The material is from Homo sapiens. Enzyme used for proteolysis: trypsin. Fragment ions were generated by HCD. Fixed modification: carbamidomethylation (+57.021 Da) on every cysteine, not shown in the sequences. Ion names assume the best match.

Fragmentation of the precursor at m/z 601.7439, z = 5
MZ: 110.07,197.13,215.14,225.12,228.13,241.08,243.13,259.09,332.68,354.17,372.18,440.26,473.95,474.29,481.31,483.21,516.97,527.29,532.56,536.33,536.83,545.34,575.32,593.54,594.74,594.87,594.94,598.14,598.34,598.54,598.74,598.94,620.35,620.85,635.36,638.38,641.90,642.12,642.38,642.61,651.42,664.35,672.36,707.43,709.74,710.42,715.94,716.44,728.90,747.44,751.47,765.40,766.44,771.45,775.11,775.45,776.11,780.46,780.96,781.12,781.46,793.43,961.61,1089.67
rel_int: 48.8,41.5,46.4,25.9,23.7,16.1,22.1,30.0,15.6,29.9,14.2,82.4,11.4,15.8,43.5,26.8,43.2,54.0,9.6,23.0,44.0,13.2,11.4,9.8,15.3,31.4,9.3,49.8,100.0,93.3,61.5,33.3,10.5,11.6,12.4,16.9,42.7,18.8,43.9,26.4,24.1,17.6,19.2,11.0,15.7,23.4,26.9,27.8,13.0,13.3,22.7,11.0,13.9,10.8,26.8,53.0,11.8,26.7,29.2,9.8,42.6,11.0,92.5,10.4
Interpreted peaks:
110.07,imm(H)
332.68,y6++
440.26,y4
473.95,b12+++
474.29,b12+++ 13C
516.97,b13+++
527.29,y5
575.32,y11++
598.14,parent-H2O^5
598.34,parent-NH3^5
598.54,parent-NH3^5 13C
598.74,parent-NH3^5 13C2
598.94,parent-NH3^5 13C3
641.90,b11++
664.35,y6
672.36,y13++
709.74,b19+++
728.90,y14++
747.44,b20+++
765.40,y7
766.44,b13-NH3++
781.12,b21+++
793.43,y15++
Top hit: RRGRNLFVVLAHEIGHTLGLTHSPAPR, probable
PTMs: none; Molecular formula: C133H218N46O34; Measured neutral mass: 3003.683 Da; Residues the ladder does not order: R1-A11, G15-H16, T17-G19, P24-R27